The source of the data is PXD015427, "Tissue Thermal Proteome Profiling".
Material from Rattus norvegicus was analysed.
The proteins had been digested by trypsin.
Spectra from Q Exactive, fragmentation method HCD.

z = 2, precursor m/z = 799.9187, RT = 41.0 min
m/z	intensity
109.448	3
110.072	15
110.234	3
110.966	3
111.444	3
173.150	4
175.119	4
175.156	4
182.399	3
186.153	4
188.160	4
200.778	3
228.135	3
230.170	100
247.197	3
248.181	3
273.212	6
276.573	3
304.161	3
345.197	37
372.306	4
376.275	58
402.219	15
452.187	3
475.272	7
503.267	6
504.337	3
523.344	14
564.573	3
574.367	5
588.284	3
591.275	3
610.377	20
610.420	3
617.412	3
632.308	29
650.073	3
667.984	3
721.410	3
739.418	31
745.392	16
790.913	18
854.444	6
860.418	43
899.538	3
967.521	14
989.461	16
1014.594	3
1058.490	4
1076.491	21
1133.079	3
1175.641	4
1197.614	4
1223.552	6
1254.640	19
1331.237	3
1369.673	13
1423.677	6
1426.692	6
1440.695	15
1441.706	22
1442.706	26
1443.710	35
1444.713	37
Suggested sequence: [TMT6plex]-DGTELDESFK[TMT6plex] (almost certain, 99%)
Elemental formula: C64[13C]8H113N13[15N]2O25
Monoisotopic mass: 1597.8241 Da
Error: -0.8 ppm
Share of listed intensity explained: 63%
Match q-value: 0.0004
Measured neutral mass: 1597.823 Da
Peak labels:
cleaved tag 230.170
b1 345.197
y1 376.275
b2 402.219
a3 475.272
b3 503.267
y2 523.344
y3 610.377
b4 632.308
y4-H2O 721.410
y4 739.418
b5 745.392
p-H2O²⁺ 790.913
y5 854.444
b6 860.418
y6 967.521
b7 989.461
b8-H2O 1058.490
b8 1076.491
y8 1197.614
b9 1223.552
y9 1254.640